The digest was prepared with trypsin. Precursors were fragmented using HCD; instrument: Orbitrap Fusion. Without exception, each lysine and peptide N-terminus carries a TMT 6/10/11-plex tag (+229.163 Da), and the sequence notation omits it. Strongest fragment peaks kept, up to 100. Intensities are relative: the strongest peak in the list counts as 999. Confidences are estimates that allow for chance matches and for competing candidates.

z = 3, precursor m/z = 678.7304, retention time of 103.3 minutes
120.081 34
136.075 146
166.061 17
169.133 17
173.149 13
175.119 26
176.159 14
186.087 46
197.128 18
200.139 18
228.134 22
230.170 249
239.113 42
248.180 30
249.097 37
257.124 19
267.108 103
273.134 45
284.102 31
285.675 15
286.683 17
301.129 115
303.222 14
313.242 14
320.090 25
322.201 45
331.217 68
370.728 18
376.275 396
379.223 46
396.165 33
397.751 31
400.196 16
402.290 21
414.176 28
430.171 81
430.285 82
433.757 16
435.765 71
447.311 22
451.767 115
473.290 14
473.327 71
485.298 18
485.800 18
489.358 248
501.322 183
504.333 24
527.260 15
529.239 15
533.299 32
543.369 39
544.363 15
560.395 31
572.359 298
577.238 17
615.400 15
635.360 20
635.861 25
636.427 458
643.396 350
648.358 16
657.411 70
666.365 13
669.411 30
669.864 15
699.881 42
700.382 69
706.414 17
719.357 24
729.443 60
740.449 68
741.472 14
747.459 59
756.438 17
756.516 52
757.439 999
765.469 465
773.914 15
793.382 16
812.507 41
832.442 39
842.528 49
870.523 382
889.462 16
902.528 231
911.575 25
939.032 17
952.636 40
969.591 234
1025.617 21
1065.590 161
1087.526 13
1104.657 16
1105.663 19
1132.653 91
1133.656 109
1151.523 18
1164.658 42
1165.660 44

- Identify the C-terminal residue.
  The residue is lysine (K).

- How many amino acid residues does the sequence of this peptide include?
  Number of residues: 14.

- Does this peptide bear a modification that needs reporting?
  Nope.

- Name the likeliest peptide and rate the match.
  * TVAAANIVYHEFLK, 0.99

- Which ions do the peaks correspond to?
  120.081: imm(F); 136.075: imm(Y); 186.087: int AN; 200.139: int NI-CO; 228.134: int NI; 230.170: tag ion; 239.113: int HE-CO; 249.097: int HE-H2O; 257.124: int AAN; 267.108: int HE; 273.134: int YH-CO; 301.129: int YH; 303.222: a1; 331.217: b1; 376.275: y1; 396.165: int HEF-H2O; 400.196: int VYH; 402.290: a2; 414.176: int HEF; 430.171: int YHE; 430.285: b2; 451.767: y5^2; 473.327: a3; 489.358: y2; 501.322: b3; 527.260: int HEFL; 529.239: int VYHE; 533.299: y6^2; 544.363: a4; 572.359: b4; 577.238: int YHEF; 615.400: a5; 635.360: b10^2; 635.861: b10^2 iso1; 636.427: y3; 643.396: b5; 699.881: b11^2; 700.382: b11^2 iso1; 729.443: a6; 747.459: y4-H2O; 757.439: b6; 765.469: y4; 842.528: a7; 870.523: b7; 902.528: y5; 969.591: b8; 1065.590: y6; 1104.657: a9; 1105.663: a9 iso1; 1132.653: b9; 1133.656: b9 iso1; 1164.658: y7; 1165.660: y7 iso1

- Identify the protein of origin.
  Protein retinal degeneration B (rdgB, P43125), residues 614 to 627; the same sequence is also encoded elsewhere (other genes: 1).